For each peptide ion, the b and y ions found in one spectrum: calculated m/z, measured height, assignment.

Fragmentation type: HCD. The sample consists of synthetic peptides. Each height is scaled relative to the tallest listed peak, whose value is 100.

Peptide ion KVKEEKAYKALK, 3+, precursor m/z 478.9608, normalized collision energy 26
147.113 18 y(1)
228.171 5 b(2)
260.197 5 y(2)
311.700 2 y(5)++
331.234 6 y(3)
347.218 11 y(6)++
356.266 2 b(3)
371.727 22 b(6)++
407.245 14 b(7)++
411.266 13 y(7)++
459.329 8 y(4)
475.787 29 y(8)++
485.308 12 b(4)
488.777 3 b(8)++
540.308 6 y(9)++
552.824 9 b(9)++
588.343 10 b(10)++
604.356 65 y(10)++
614.351 12 b(5)
622.392 21 y(5)
644.885 45 b(11)++
653.890 100 y(11)++
693.429 32 y(6)
742.446 6 b(6)
821.524 2 y(7)
976.546 2 b(8)
1079.609 5 y(9)

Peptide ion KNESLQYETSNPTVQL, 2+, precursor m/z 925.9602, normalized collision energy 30
132.102 8 y(1)
260.160 95 y(2)
359.229 26 y(3)
372.188 10 b(3)
459.220 7 b(4)
547.262 8 b(9)++
557.329 100 y(5)
572.304 28 b(5)
647.799 16 b(11)++
700.362 57 b(6)
746.849 13 b(13)++
796.384 8 b(14)++
863.426 37 b(7)
992.468 47 b(8)
1093.516 23 b(9)
1180.548 28 b(10)
1294.591 72 b(11)
1492.691 10 b(13)
1591.760 7 b(14)

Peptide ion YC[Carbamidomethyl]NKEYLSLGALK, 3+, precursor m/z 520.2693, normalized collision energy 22
147.113 6 y(1)
251.173 4 y(5)++
260.197 3 y(2)
283.623 1 b(4)++
294.689 11 y(6)++
324.101 15 b(2)
331.234 2 y(3)
348.145 10 b(5)++
351.231 11 y(7)++
388.255 38 y(4)
429.676 26 b(6)++
432.763 5 y(8)++
438.144 2 b(3)
486.218 32 b(7)++
501.340 25 y(5)
529.734 14 b(8)++
561.332 3 y(10)++
566.239 3 b(4)
586.276 5 b(9)++
588.372 100 y(6)
618.353 49 y(11)++
650.306 3 b(11)++
695.282 10 b(5)
698.369 38 y(12)++
701.456 23 y(7)
706.848 1 b(12)++
858.345 22 b(6)
864.519 6 y(8)
971.429 5 b(7)
993.562 2 y(9)
1058.461 4 b(8)
1299.604 1 b(11)

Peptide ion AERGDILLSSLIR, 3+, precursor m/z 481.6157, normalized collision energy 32
175.119 11 y(1)
201.087 1 b(2)
201.147 1 y(3)++
244.663 1 y(4)++
265.122 2 b(5)++
288.203 7 y(2)
321.664 2 b(6)++
344.721 1 y(6)++
357.188 1 b(3)
378.206 1 b(7)++
401.287 11 y(3)
414.210 1 b(4)
434.748 1 b(8)++
478.264 1 b(9)++
488.319 28 y(4)
515.319 1 y(9)++
529.237 47 b(5)
575.351 100 y(5)
621.880 1 y(11)++
642.321 68 b(6)
688.435 44 y(6)
755.405 56 b(7)
801.519 3 y(7)
868.489 4 b(8)
955.521 1 b(9)
1042.553 1 b(10)

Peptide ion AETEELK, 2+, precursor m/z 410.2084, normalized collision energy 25
147.113 38 y(1)
201.087 39 b(2)
260.197 25 y(2)
389.239 9 y(3)
619.330 100 y(5)
748.372 8 y(6)

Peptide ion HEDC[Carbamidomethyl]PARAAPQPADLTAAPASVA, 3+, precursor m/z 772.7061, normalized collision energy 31
189.123 7 y(2)
267.109 7 b(2)
276.155 3 y(3)
382.136 5 b(3)
444.245 31 y(5)
469.201 1 b(8)++
504.719 3 b(9)++
515.282 4 y(6)
542.166 3 b(4)
553.246 1 b(10)++
617.275 22 b(11)++
665.802 2 b(12)++
701.320 12 b(13)++
758.833 34 b(14)++
815.376 19 b(15)++
865.899 19 b(16)++
901.418 41 b(17)++
936.937 100 b(18)++
1008.432 10 b(9)
1020.981 3 b(20)++
1064.497 3 b(21)++
1233.543 8 b(11)
1516.660 1 b(14)